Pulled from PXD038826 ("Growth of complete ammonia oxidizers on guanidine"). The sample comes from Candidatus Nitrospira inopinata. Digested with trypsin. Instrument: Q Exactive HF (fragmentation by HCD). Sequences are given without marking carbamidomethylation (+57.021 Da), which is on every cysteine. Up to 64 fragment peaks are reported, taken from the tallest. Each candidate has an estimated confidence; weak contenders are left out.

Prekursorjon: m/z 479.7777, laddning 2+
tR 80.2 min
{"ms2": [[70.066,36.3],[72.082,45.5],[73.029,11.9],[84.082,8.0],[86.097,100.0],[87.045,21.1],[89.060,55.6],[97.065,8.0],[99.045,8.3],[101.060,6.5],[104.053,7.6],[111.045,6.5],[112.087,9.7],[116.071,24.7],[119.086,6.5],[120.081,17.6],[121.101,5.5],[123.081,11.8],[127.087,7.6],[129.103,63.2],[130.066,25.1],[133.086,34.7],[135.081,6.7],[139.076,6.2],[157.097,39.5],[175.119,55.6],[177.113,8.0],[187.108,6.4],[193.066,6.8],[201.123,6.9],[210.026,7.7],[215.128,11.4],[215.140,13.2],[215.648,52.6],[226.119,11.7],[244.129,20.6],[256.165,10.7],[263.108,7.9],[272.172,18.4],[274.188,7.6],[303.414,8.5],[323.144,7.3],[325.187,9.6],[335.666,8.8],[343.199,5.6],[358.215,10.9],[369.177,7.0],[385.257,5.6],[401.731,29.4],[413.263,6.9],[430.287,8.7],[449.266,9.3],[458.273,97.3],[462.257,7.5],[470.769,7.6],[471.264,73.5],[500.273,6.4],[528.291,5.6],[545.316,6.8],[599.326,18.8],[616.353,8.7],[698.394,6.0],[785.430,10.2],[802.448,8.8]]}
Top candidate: [Carbamyl]-LSVADVRR - 0.90
Mods: carbamylation on the N-terminus
Monoisotopic mass: 957.5356 Da
Mass error: +5.5 ppm
Intensity explained: 48%
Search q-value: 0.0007
Taxon: Candidatus Nitrospira
Neutral mass: 957.541 Da
Order taken from the database: V6-R7
Fragment ions:
86.097 immonium L/I
471.264 prec-NH3(2+)
129.103 a1
175.119 y1
72.082 immonium V
157.097 b1
401.731 y7(2+)
244.129 b2
599.326 y5-NH3
226.119 b2-H2O
358.215 y6(2+)
785.430 y7-NH3
112.087 immonium R-NH3
325.187 b3-H2O
802.448 y7
616.353 y5
430.287 y3
470.769 prec-H2O(2+)
413.263 y3-NH3
545.316 y4
187.108 SV internal
698.394 y6-NH3
528.291 y4-NH3
343.199 b3